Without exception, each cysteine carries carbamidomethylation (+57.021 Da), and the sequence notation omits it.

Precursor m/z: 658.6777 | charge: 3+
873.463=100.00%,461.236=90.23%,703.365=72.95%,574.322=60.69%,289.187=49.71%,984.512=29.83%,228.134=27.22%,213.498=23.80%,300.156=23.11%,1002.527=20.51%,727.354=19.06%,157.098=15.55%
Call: VGAADLAEFVQGLEIGDAAK
Assignment confidence: 90%
PTMs: none
Precursor mass error: +0.4 ppm
Explained intensity: 92%
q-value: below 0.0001
Order taken from the database: V1-G2, A4-E8, F9-Q11, G12-L13, G16-D17, A18-K20
Assignments: b2 = 157.098, b3 = 228.134, y3 = 289.187, internal-ADL = 300.156, y5 = 461.236, y6 = 574.322, y7 = 703.365, b8 = 727.354, y9 = 873.463, y10-NH3 = 984.512

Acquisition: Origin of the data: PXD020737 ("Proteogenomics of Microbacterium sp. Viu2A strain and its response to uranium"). The specimen is from Microbacterium sp. Conditions of this sample: strain: Viu2A. The peptides come from proteins digested with trypsin. Instrument: Q Exactive HF.